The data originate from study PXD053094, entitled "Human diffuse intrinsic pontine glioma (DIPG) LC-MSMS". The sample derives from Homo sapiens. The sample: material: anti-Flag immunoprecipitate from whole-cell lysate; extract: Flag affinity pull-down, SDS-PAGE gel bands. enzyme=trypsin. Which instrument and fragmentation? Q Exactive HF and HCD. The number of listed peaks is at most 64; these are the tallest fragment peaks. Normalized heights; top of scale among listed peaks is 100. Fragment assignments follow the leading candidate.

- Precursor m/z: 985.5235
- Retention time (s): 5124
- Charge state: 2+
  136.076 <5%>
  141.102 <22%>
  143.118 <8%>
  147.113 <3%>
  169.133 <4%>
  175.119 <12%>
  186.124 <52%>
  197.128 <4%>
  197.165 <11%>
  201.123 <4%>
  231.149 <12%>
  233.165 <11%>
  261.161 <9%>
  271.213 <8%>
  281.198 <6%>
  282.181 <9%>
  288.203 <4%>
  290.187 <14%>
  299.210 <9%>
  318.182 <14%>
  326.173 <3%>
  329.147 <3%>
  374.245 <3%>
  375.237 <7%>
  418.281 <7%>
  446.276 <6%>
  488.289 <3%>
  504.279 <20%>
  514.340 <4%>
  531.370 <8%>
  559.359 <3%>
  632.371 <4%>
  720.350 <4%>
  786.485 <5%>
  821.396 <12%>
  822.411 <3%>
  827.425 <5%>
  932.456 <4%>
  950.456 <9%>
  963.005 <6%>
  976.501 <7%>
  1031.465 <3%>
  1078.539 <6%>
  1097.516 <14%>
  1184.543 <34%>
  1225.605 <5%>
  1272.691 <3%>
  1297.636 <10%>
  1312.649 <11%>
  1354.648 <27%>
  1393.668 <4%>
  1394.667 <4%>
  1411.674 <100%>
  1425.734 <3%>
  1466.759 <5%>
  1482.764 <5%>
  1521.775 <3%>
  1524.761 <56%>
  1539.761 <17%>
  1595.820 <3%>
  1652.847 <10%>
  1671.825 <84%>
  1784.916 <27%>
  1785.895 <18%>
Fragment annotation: 175.119 y1 | 186.124 b1 | 201.123 internal-LS | 233.165 internal-LF-CO | 261.161 internal-LF | 271.213 a2 | 281.198 b2-H2O | 282.181 b2-NH3 | 288.203 y2 | 299.210 b2 | 318.182 internal-FIG | 374.245 internal-LFI | 375.237 y3 | 418.281 a3 | 446.276 b3 | 504.279 y4 | 531.370 a4 | 559.359 b4 | 720.350 y6 | 786.485 b7 | 821.396 y7 | 827.425 y15-H2O++ | 950.456 y8 | 976.501 precursor-H2O++ | 1097.516 y9 | 1184.543 y10 | 1297.636 y11 | 1354.648 y12 | 1393.668 y13-H2O | 1394.667 y13-NH3 | 1411.674 y13 | 1466.759 b13 | 1524.761 y14 | 1595.820 b14 | 1671.825 y15 | 1784.916 y16
Ranked matches:
1. (cam)-KLFIGGLSFETTDESLR (0.75)
2. K(cam)LFIGGLSFETTDESLR (0.10)
Same sequence; the site is what is uncertain.
Observed mass: 1969.032 Da